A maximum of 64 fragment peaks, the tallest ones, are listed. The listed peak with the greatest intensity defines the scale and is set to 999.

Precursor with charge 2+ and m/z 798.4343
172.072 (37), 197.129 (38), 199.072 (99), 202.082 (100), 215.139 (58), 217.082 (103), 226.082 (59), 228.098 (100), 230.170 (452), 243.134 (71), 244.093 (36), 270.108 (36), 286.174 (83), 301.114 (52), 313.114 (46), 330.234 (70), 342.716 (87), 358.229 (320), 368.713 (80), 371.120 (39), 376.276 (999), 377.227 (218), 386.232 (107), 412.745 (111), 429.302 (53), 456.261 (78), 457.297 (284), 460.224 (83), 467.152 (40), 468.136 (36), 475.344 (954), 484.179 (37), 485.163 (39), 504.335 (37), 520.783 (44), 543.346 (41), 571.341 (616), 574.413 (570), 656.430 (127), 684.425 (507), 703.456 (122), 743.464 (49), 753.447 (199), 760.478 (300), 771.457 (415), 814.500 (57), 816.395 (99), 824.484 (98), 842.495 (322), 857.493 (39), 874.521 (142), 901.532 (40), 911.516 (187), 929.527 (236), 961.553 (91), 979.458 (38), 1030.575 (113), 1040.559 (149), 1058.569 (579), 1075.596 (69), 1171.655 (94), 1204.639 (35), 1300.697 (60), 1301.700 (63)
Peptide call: [+229.1629]-DDLQDYIQK[+229.1629], weak, 60% or another sequence or form, weak, 40%
Observed mass: 1594.854 Da
Ion assignments: 230.170 cleaved tag | 376.276 y1+ | 460.224 b2+ | 504.335 y2+ | 816.395 b5+ | 979.458 b6+

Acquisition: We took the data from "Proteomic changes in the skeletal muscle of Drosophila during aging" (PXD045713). The sample originates from Drosophila melanogaster. Sample details: run type: fraction series; strain: w1118; material: thorax (skeletal muscle), male; mixed conditions: age 1 week and 8 weeks; fraction: 9. The peptides come from proteins digested with trypsin. Acquisition details: instrument Orbitrap Fusion, fragmentation HCD.